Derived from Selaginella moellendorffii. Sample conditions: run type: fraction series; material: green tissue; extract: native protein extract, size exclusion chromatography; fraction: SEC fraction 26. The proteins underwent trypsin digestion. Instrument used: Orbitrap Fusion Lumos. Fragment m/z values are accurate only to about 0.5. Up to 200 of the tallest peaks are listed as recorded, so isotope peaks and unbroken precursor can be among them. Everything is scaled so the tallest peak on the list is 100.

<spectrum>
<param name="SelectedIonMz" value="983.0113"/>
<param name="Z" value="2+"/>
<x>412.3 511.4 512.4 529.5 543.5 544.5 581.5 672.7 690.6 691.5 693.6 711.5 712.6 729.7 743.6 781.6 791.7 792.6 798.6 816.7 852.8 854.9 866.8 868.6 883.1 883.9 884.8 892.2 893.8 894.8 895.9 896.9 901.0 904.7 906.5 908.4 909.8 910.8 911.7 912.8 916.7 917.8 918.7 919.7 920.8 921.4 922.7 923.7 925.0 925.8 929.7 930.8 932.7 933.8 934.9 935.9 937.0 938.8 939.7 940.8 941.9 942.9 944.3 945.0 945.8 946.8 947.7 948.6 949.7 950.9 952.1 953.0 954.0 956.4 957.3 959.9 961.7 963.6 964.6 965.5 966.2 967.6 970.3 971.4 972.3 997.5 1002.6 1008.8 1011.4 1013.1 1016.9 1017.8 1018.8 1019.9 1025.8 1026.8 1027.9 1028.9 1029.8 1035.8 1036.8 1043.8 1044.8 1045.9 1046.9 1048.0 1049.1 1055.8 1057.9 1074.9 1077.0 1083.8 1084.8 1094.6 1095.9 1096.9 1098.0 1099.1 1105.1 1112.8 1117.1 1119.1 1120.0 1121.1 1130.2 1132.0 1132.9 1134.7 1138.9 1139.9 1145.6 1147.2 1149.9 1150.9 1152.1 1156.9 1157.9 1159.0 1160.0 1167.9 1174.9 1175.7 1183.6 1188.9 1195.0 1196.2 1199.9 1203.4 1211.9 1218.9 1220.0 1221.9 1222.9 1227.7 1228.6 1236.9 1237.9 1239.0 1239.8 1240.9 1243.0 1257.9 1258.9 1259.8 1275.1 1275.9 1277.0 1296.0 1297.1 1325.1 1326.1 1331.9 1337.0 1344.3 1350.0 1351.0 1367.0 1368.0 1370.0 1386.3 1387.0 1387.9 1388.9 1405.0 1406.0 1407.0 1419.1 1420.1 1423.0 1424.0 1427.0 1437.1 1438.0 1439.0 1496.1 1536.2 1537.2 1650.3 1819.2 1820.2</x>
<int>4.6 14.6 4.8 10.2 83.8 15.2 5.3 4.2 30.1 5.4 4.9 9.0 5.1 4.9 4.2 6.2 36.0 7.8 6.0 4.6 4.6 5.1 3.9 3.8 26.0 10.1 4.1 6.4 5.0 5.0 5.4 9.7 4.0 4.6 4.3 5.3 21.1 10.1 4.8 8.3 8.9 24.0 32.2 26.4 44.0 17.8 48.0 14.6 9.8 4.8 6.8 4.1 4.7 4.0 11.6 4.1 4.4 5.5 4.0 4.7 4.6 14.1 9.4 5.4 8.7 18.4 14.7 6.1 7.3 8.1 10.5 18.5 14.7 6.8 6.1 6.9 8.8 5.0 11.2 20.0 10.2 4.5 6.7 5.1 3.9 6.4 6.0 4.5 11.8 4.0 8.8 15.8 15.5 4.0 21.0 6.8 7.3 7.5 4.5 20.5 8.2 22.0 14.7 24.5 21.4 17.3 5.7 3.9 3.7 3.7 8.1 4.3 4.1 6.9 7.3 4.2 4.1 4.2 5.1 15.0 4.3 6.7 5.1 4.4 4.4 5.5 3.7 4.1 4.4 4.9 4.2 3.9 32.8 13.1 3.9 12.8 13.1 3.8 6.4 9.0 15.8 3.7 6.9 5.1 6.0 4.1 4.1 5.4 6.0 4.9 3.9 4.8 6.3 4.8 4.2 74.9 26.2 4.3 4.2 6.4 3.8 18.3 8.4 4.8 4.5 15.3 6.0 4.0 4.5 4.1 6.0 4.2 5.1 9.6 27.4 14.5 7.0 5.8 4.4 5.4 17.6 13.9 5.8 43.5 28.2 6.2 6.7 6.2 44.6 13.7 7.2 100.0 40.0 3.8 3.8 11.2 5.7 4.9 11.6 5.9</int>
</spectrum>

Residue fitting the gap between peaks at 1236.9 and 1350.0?
Here the gap is 113.1, a match for leucine or isoleucine (L/I) with its residue mass of 113.1.

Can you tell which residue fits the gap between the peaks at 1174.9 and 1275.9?
The difference is 101.0, which corresponds to threonine (T), residue mass 101.0.

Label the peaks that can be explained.
511.4: b5-H2O, 529.5: b5, 543.5: y4, 544.5: y4+i, 672.7: y5-H2O, 690.6: y5, 691.5: y5+i, 711.5: b7-H2O, 729.7: b7, 791.7: y6, 792.6: y6+i, 798.6: b8-H2O, 816.7: b8, 904.7: y7-H2O, 918.7: y16^2, 922.7: y7, 923.7: y7+i, 1017.8: y8-H2O, 1025.8: b10-H2O, 1035.8: y8, 1036.8: y8+i, 1043.8: b10, 1044.8: b10+i, 1149.9: y9, 1150.9: y9+i, 1157.9: b11-NH3, 1159.0: b11-NH3+i, 1174.9: b11, 1175.7: b11+i, 1218.9: y10-H2O, 1220.0: y10-H2O+i, 1236.9: y10, 1237.9: y10+i, 1257.9: b12-H2O, 1258.9: b12-H2O+i, 1275.9: b12, 1277.0: b12+i, 1331.9: y11-H2O, 1350.0: y11, 1351.0: y11+i, 1405.0: b13-H2O, 1406.0: b13-H2O+i, 1419.1: y12-H2O, 1420.1: y12-H2O+i, 1423.0: b13, 1424.0: b13+i, 1437.1: y12, 1438.0: y12+i, 1536.2: y13, 1537.2: y13+i, 1819.2: b16, 1820.2: b16+i

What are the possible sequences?
ESVNVSLSNLMTFPWIK - 0.99

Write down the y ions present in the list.
y4, y5, y6, y7, y8, y9, y10, y11, y12, y13 and y16.